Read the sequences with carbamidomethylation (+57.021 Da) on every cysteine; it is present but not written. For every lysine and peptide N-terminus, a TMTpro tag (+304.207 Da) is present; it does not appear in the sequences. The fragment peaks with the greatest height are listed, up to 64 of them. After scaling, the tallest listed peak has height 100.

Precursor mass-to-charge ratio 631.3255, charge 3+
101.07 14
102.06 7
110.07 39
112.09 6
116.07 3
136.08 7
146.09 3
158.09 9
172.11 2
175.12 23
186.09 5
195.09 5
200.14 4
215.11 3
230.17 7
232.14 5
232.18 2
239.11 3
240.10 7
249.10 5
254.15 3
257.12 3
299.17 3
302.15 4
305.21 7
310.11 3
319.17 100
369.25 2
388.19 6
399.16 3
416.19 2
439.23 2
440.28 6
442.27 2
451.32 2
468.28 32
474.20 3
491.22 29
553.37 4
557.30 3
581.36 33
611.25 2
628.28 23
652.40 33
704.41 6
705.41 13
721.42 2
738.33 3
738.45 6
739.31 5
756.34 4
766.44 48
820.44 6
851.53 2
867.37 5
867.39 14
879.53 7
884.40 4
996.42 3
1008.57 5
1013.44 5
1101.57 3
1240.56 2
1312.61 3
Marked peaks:
175.12,y1 +R
232.14,y2 +G
319.17,y3 +S
491.22,y5 +GN[Deamidated]
628.28,y6 +H
756.34,y7 +Q
884.40,y8 +Q
1013.44,y9 +E
1240.56,y11 +NI
468.28,b1 +Y
581.36,b2 +L
652.40,b3 +A
766.44,b4 +N
879.53,b5 +I
1008.57,b6 +E
158.09,y1-NH3
215.11,y2-NH3
302.15,y3-NH3
416.19,y4-H2O
474.20,y5-NH3
611.25,y6-NH3
738.33,y7-H2O
739.31,y7-NH3
867.37,y8-NH3
440.28,a1
553.37,a2
738.45,a4
851.53,a5
186.09,internal AN
195.09,internal HG
257.12,internal QQ
299.17,internal LAN
310.11,internal HGN[Deamidated]
101.07,imm. Q
102.06,imm. E
110.07,imm. H
112.09,imm. R-NH3
136.08,imm. Y
305.21,intact tag
Peptide: YLANIEQQHGN[Deamidated]SGR (99%)
Precursor error: +2.0 ppm
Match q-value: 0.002
Organism: Homo sapiens
Neutral mass: 1890.955 Da

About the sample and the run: Sample species: Homo sapiens. The peptides result from digestion with trypsin.